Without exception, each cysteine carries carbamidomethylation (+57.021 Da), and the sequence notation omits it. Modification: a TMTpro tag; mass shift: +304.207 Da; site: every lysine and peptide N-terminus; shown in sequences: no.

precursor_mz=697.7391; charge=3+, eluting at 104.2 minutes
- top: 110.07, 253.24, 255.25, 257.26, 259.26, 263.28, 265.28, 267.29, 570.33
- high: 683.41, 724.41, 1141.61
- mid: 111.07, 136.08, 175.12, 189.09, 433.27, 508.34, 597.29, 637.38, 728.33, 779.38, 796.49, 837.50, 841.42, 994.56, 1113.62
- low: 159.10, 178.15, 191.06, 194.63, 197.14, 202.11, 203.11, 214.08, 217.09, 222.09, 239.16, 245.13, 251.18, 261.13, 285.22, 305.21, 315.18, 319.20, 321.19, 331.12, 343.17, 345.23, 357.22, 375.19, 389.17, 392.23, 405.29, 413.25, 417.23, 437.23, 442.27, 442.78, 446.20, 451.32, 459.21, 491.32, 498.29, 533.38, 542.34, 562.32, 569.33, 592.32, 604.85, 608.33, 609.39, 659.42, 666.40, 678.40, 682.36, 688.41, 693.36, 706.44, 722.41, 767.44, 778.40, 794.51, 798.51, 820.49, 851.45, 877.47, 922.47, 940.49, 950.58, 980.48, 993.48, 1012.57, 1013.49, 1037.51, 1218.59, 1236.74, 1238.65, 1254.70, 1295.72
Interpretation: QHIISEELISEGK
Confidence: almost certain
Next best: none
Mods: only the fixed ones
Formula: C80[13C]14H157N19[15N]4O29
Precursor error: +4.1 ppm
Intensity explained: 33%
Order not shown by the fragments: none
Assigned peaks: 110.07: immonium H | 111.07: immonium H M+1 | 305.21: intact tag | 433.27: b1 | 442.27: b5++ | 451.32: y1 | 459.21: ISEE internal | 491.32: y2-NH3 | 508.34: y2 | 542.34: a2 | 570.33: b2 | 637.38: y3 | 666.40: b3-NH3 | 683.41: b3 | 724.41: y4 | 796.49: b4 | 837.50: y5 | 950.58: y6 | 994.56: b6-H2O | 1012.57: b6 | 1113.62: a7 | 1141.61: b7 | 1254.70: b8

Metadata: The biological material was derived from Cricetulus griseus. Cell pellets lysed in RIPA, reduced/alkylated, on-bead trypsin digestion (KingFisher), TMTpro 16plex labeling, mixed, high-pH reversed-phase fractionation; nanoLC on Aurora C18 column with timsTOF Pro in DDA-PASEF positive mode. Conditions of this sample: run type: fraction series; strain: CHO-K1 GS; material: cells; extract: tryptic peptides, high pH reversed-phase fraction; fraction: fraction 2. The protease here was trypsin. The mass spectrometer used for acquisition was timsTOF Pro.